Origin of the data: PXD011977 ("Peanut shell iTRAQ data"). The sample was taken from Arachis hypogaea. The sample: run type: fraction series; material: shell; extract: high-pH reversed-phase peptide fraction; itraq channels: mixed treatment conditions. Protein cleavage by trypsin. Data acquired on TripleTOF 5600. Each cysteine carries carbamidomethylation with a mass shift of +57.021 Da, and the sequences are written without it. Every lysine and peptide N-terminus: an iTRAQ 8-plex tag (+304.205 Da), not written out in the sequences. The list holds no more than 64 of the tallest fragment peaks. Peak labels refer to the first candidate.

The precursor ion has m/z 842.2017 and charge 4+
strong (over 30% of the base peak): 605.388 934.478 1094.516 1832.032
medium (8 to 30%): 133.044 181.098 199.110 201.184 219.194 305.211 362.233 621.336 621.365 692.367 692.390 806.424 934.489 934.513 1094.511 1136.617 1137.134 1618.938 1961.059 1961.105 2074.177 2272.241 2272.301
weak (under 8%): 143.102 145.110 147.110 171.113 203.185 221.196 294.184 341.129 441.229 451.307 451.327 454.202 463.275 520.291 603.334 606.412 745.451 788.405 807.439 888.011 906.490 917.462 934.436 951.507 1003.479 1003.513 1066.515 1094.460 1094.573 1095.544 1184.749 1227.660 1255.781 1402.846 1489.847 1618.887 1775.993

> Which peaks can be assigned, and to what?
y1 +K = 451.33, y3 +PG = 605.39, y5 +FK = 1184.75, y6 +A = 1255.78, y7 +F = 1402.85, y8^2 +S = 745.45, y9 +E = 1618.94, y11^2 +GV = 888.01, y12 +G = 1832.03, y13 +E = 1961.11, y14 +I = 2074.18, y16 +PT = 2272.30, b1 +G = 362.23, b2 +T = 463.28, b5 +GTA = 692.39, b6 +N = 806.42, b7 +Q = 934.49, b8 +C = 1094.52, b4-H2O = 603.33, b6-H2O = 788.41, b7-NH3 = 917.46, a7 = 906.49, a8 = 1066.52, immonium C(cam) = 133.04, whole tag = 305.21

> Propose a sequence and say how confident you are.
GTGTANQCPTIEGGVESFAFKPGK [99%]